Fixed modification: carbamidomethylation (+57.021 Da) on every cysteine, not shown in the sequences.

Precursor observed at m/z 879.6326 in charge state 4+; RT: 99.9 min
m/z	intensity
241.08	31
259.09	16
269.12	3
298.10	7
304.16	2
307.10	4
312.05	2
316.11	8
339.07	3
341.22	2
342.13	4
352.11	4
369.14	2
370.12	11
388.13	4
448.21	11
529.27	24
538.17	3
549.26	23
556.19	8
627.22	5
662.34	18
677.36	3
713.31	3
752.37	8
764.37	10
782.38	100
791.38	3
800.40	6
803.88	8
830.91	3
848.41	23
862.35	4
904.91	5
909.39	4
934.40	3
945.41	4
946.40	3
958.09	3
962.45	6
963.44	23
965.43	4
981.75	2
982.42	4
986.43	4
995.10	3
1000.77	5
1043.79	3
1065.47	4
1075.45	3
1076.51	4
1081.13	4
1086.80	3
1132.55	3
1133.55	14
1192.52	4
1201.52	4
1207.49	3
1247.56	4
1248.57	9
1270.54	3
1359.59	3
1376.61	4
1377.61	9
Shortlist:
#1 EEEEGAFGEHGSQGTYSDTKENGIN[Deamidated]GELTSADR	85%
Modified residues: deamidation on N25; Formula: C143H215N41O63; Calculated mass: 3514.4880 Da; Error: +3.8 ppm; From protein: Microtubule-associated protein 2 (Map2, P15146); Protein's organism: Rattus norvegicus; Measured neutral mass: 3514.501 Da; Order taken from the database: E4-K20, S30-R33
Fragment assignments:
* 241.08 = b2-H2O+
* 549.26 = y5+
* 963.44 = y9+
* 848.41 = y8+
* 662.34 = y6+
* 259.09 = b2+
* 1133.55 = y11+
* 448.21 = y4+
* 370.12 = b3-H2O+
* 556.19 = b5-H2O+
* 316.11 = int EEG
* 298.10 = int EEG-H2O
* 627.22 = b6-H2O+
* 1376.61 = y13+
* 945.41 = y9-H2O+
* 1076.51 = y10+
* 1192.52 = y23-NH3++
* 1247.56 = y12+
* 388.13 = b3+
* 791.38 = y7+
* 946.40 = y9-NH3+
* 1359.59 = y13-NH3+

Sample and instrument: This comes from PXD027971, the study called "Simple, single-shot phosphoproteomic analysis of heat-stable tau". The study's record names Macaca mulatta and Rattus norvegicus. The protease used was trypsin. Instrument of acquisition: Q Exactive.